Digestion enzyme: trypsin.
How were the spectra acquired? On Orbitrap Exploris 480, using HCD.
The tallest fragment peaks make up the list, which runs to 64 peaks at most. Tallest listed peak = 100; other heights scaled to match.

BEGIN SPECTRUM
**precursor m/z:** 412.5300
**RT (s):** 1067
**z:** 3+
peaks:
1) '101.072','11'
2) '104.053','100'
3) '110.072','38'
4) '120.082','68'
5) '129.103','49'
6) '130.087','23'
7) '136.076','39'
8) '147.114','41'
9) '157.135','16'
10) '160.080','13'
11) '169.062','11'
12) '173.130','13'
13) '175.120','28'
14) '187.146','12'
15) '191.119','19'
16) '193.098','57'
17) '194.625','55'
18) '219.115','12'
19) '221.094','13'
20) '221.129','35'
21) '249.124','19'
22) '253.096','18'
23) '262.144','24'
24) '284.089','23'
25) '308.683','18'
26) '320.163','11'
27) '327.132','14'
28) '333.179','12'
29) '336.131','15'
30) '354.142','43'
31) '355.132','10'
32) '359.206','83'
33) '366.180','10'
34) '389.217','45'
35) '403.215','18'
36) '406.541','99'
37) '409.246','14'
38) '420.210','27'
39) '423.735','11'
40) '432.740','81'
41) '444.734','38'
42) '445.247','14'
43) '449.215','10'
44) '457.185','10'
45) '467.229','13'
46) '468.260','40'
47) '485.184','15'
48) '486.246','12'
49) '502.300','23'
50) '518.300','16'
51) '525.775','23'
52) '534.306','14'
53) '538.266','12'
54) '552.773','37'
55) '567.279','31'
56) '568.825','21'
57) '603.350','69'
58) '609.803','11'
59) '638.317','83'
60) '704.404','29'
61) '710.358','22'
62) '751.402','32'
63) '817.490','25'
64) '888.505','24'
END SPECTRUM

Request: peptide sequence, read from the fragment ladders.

The precursor's neutral mass is 1234.568 Da, given m/z 412.5300 and charge 3+.

y-ion ladder, read starting at the C-terminus, from H2O plus a proton (19.018):
y1 147.114: +128.096 = K
y2 262.144: +115.030 = D
y3 333.179: +71.035 = A
y4 420.210: +87.031 = S
y5 567.279: +147.069 = F
y6 638.317: +71.038 = A
y7 751.402: +113.085 = L/I
Remaining mass between the last y ion and MH+: 484.17 = a stretch of undetermined residues

So far the sequence reads <484.17>LAFSADK, with masses in place of the unread parts. I and L are not distinguished.

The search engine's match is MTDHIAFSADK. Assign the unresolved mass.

- MTDH: calculated 484.174, observed 484.17
The peptide's calculated mass is 1234.565 Da.

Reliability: very high, 99%
Ion assignments:
m/z 147.114: y1 +K
m/z 262.144: y2 +D
m/z 333.179: y3 +A
m/z 420.210: y4 +S
m/z 567.279: y5 +F
m/z 638.317: y6 +A
m/z 751.402: y7 +I
m/z 444.734: y8++ +H
m/z 552.773: y10++ +TD
m/z 485.184: b4
m/z 129.103: y1-H2O
m/z 130.087: y1-NH3
m/z 457.185: a4
m/z 336.131: TDH-H2O internal
m/z 354.142: TDH internal
m/z 366.180: DHI internal
m/z 467.229: TDHI internal
m/z 104.053: imm. M
m/z 110.072: imm. H
m/z 120.082: imm. F